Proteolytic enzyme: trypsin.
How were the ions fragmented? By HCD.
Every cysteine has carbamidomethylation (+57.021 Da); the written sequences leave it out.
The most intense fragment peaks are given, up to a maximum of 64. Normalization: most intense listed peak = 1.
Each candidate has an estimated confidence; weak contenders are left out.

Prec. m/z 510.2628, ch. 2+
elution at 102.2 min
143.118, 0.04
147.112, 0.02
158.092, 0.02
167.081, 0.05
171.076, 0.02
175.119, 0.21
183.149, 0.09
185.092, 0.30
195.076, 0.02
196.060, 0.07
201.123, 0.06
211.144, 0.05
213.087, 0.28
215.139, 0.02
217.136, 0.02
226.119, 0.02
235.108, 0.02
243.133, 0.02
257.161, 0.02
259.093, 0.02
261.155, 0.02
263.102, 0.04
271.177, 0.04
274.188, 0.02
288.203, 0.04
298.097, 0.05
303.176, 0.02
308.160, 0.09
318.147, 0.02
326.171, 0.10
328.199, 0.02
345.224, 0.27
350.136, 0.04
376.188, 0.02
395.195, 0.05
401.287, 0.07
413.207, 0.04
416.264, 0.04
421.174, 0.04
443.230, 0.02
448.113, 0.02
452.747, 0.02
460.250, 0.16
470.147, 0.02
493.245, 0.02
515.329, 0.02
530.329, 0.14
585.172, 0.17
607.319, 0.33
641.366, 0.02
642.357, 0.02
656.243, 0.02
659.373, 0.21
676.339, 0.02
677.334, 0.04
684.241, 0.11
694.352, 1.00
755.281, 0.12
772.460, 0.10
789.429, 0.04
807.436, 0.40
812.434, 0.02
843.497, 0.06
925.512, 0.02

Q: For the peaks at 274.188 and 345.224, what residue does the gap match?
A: The residue matching the gap of 71.036 is alanine (A), residue mass 71.037.

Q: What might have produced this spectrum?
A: DPLSFDAVR
Chance of being right: 99%

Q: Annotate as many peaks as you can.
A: 158.092 is y(1)-17, 175.119 is y(1), 183.149 is internal PL-28, 185.092 is a(2), 195.076 is b(2)-18, 201.123 is internal LS, 211.144 is internal PL, 213.087 is b(2), 235.108 is internal SF, 257.161 is y(2)-17, 263.102 is internal FD, 274.188 is y(2), 308.160 is b(3)-18, 326.171 is b(3), 328.199 is y(3)-17, 345.224 is y(3), 350.136 is internal SFD, 395.195 is b(4)-18, 413.207 is b(4), 421.174 is internal SFDA, 452.747 is y(8)(2+), 460.250 is y(4), 607.319 is y(5), 676.339 is y(6)-18, 694.352 is y(6), 789.429 is y(7)-18, 807.436 is y(7)
Another precursor seems to contribute: HCGDDVALEELIR, charge 3, m/z 509.58; its peaks: 288.203 is y(2), 298.097 is b(2), 401.287 is y(3), 470.147 is b(4), 530.329 is y(4), 585.172 is b(5), 659.373 is y(5), 684.241 is b(6), 755.281 is b(7), 772.460 is y(6), 843.497 is y(7)